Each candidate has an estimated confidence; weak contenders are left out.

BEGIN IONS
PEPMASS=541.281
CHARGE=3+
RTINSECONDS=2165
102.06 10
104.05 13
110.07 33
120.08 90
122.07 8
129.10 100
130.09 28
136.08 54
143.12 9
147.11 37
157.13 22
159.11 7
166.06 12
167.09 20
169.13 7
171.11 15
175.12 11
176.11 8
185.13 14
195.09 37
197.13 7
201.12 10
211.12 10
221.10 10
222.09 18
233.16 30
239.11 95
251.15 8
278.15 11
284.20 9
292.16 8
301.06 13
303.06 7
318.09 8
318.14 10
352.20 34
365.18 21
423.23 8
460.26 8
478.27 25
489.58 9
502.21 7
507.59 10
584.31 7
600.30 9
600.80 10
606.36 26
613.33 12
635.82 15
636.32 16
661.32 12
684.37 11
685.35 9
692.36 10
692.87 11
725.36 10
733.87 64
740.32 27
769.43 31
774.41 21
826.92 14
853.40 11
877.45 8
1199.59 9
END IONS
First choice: THLASDDLYKLSMK 99%
Mods: none
Chemical formula: C71H116N18O23S
Intensity explained: 59%
Bonds covered: 11 of 13
Protein match: Ribosome production factor 2 homolog (RPF2, Q9H7B2)
Ions assigned: 147.11 y1, 278.15 y2, 365.18 y3, 478.27 y4, 606.36 y5, 769.43 y6, 1199.59 y10, 600.30 y10²⁺, 635.82 y11²⁺, 692.36 y12²⁺, 507.59 y13³⁺, 239.11 b2, 352.20 b3, 423.23 b4, 740.32 b7, 853.40 b8, 129.10 y1-H2O, 130.09 y1-NH3, 460.26 y4-H2O, 221.10 b2-H2O, 211.12 a2, 157.13 internal-LA-CO, 185.13 internal-LA, 201.12 internal-LS, 251.15 internal-HL, 292.16 internal-YK, 318.09 internal-SDD, 104.05 imm M, 110.07 imm H, 136.08 imm Y, 600.80 y10²⁺+i, 636.32 y11²⁺+i, 692.87 y12²⁺+i

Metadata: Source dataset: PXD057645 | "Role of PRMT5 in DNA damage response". Taxonomy: Homo sapiens. enzyme=trypsin. Acquisition details: instrument Orbitrap Exploris 240, fragmentation HCD.